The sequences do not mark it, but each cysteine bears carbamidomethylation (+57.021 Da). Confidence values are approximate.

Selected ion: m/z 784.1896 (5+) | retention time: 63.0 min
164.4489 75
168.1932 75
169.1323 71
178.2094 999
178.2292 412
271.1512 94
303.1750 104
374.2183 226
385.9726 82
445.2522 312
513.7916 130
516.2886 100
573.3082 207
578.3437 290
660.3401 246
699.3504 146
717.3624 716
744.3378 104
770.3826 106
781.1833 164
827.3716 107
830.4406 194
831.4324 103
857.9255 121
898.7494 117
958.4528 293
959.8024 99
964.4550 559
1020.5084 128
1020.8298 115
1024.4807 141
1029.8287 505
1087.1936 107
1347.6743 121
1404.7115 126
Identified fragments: 303.1750 (y3 +AGR); 374.2183 (y4 +A); 445.2522 (y5 +A); 516.2886 (y6 +A); 573.3082 (y7 +G); 660.3401 (y8 +S); 717.3624 (y9 +G); 830.4406 (y10 +L); 513.7916 (y12²⁺ +PV); 271.1512 (b2 +NR); 578.3437 (b5 +PPL); 1404.7115 (b13); 964.4550 (b26³⁺); 1029.8287 (b28³⁺ +PV); 699.3504 (y9-H2O)
Peptide call: NRPPLPAGTNSK(gg)GPPDFSSDEEREPTPVLGSGAAAAGR (prob. 0.90)
Cleavages seen: 12 of 37; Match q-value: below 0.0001; Protein: Lamina-associated polypeptide 2, isoform alpha (TMPO, P42166); Position in protein: 49-86; Order not fixed by the main ion series: N1-R2, P3-L5, P6-G13, P14-T26, P27-V28, A36-R38

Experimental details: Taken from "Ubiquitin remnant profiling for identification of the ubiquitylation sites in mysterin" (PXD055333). The sample derives from Homo sapiens. Recorded for this sample: strain: HEK293T; material: cells; genotype: mysterin ATPase mutant (K2426A/K2775A) overexpression; extract: K-ε-GG ubiquitin remnant peptide enrichment. The digest was prepared with trypsin. Acquisition: HCD on Orbitrap Fusion Lumos.